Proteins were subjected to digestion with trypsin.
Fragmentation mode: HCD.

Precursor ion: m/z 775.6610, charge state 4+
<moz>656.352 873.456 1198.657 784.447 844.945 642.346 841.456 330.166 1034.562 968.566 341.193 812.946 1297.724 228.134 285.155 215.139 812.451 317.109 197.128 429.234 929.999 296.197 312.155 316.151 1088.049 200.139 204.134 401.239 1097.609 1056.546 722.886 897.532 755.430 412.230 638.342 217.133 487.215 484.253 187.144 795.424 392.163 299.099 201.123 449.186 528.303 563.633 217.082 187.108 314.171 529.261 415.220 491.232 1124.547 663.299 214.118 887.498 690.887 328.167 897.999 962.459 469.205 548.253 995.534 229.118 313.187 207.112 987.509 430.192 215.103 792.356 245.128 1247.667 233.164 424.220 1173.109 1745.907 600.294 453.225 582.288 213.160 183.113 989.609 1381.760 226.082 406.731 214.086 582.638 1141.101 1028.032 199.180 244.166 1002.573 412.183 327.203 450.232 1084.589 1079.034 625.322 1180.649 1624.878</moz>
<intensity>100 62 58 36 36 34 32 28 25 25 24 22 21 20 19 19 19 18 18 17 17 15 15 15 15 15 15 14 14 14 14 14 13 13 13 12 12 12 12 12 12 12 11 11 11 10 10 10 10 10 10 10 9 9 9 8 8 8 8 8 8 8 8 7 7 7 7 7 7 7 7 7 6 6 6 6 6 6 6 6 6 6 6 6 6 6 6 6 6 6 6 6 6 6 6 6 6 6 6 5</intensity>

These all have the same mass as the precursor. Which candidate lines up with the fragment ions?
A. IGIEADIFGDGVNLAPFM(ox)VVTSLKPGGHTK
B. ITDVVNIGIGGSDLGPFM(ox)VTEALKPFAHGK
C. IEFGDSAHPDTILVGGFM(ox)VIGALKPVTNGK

Chosen: B (ITDVVNIGIGGSDLGPFM(ox)VTEALKPFAHGK).

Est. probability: 0.99
Peak assignments: 183.113 int VT-H2O; 187.108 int DV-CO; 187.144 a2; 197.128 b2-H2O; 200.139 int NI-CO; 201.123 int VT; 204.134 y2; 214.118 int VN; 215.103 int DV; 215.139 b2; 217.082 int TD; 217.133 int PF-CO; 228.134 int NI; 229.118 int DL; 245.128 int PF; 285.155 int NIG; 312.155 b3-H2O; 313.187 int VVN; 314.171 int DVV; 316.151 int TDV; 317.109 int GGSD; 327.203 int VNI; 330.166 b3; 341.193 y3; 392.163 int PFM(ox); 401.239 a4; 412.230 y4; 415.220 int TDVV; 429.234 b4; 449.186 int GPFM(ox); 453.225 int PFAH; 491.232 int PFM(ox)V; 528.303 b5; 563.633 y15+++; 582.638 y16+++; 625.322 b6-NH3; 642.346 b6; 656.352 y6; 690.887 y13-CH4SO++; 722.886 y13++; 755.430 b7; 784.447 y7; 795.424 b8-NH3; 812.451 b8; 812.946 y15-CH4SO++; 841.456 y16-CH4SO++; 844.945 y15++; 873.456 y16++; 897.532 y8; 897.999 y17-CH4SO++; 929.999 y17++; 968.566 y9; 987.509 y18++; 1079.034 y21-H2O++; 1088.049 y21++; 1097.609 y10; 1141.101 y23-CH4SO++; 1173.109 y23++; 1180.649 y11-H2O; 1198.657 y11; 1297.724 y12; 1624.878 y15-CH4SO; 1745.907 y16